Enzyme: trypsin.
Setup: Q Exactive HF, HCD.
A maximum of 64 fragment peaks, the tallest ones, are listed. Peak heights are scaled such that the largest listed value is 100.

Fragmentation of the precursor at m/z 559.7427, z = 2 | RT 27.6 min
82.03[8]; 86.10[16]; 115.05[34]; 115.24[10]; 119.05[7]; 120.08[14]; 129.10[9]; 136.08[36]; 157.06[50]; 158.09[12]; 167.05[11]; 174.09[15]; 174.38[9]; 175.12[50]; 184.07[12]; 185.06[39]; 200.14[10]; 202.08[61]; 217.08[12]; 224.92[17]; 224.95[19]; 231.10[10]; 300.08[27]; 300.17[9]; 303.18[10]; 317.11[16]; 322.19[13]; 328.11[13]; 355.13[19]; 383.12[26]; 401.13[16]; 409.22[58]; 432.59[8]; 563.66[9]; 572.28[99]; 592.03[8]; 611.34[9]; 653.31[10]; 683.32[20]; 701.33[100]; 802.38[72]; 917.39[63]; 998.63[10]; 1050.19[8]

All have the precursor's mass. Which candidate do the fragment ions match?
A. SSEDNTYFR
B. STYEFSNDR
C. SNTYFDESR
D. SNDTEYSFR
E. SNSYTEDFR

(D)

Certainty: 99%
Annotated peaks: 701.33 is y5, 572.28 is y4, 802.38 is y6, 917.39 is y7, 202.08 is b2, 409.22 is y3, 175.12 is y1, 185.06 is b2-NH3, 136.08 is immonium Y, 300.08 is b3-NH3, 683.32 is y5-H2O, 317.11 is b3, 401.13 is b4-NH3, 174.09 is a2, 120.08 is immonium F, 322.19 is y2, 184.07 is b2-H2O, 217.08 is internal DT, 158.09 is y1-NH3, 231.10 is internal TE